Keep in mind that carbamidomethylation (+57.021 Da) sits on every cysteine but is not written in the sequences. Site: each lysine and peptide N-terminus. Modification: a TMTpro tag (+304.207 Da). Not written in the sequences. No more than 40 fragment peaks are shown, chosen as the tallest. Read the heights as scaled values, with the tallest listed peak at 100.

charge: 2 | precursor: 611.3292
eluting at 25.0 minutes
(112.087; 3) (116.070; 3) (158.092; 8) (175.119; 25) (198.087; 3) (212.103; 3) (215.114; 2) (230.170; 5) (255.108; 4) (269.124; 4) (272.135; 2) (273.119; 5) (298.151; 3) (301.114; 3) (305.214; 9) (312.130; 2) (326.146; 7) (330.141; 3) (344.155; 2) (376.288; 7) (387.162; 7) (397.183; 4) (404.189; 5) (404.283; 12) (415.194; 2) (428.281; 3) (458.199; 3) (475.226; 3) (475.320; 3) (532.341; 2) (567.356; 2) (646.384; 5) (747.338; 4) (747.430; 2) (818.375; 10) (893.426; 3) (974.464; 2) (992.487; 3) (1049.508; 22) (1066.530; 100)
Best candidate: VAGGGTAGGDR (99%)
Theoretical neutral mass: 1220.6434 Da; Error: +0.4 ppm; Matched intensity: 40%; Backbone bonds with an ion: 7 of 10; Neutral mass: 1220.644 Da
Ions assigned:
(112.087; 3) [imm(R-NH3)] (116.070; 3) [none] (158.092; 8) [y1-NH3] (175.119; 25) [y1] (198.087; 3) [none] (212.103; 3) [none] (215.114; 2) [none] (230.170; 5) [none] (255.108; 4) [none] (269.124; 4) [none] (272.135; 2) [y2-H2O] (273.119; 5) [y2-NH3] (298.151; 3) [none] (301.114; 3) [internal AGGD] (305.214; 9) [cleaved tag] (312.130; 2) [none] (326.146; 7) [none] (330.141; 3) [y3-NH3] (344.155; 2) [none] (376.288; 7) [a1] (387.162; 7) [y4-NH3] (397.183; 4) [none] (404.189; 5) [y4] (404.283; 12) [b1] (415.194; 2) [none] (428.281; 3) [none] (458.199; 3) [y5-NH3] (475.226; 3) [y5] (475.320; 3) [b2] (532.341; 2) [b3] (567.356; 2) [none] (646.384; 5) [b5] (747.338; 4) [y9] (747.430; 2) [b6] (818.375; 10) [y10] (893.426; 3) [none] (974.464; 2) [none] (992.487; 3) [none] (1049.508; 22) [none] (1066.530; 100) [none]

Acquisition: The sample originates from Mus musculus. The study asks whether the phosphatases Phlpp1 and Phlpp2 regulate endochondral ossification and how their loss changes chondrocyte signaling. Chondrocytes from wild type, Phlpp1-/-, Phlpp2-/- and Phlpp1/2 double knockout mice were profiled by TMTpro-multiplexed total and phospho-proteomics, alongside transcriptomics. Proteolytic enzyme: trypsin. Acquired on Orbitrap Fusion Lumos.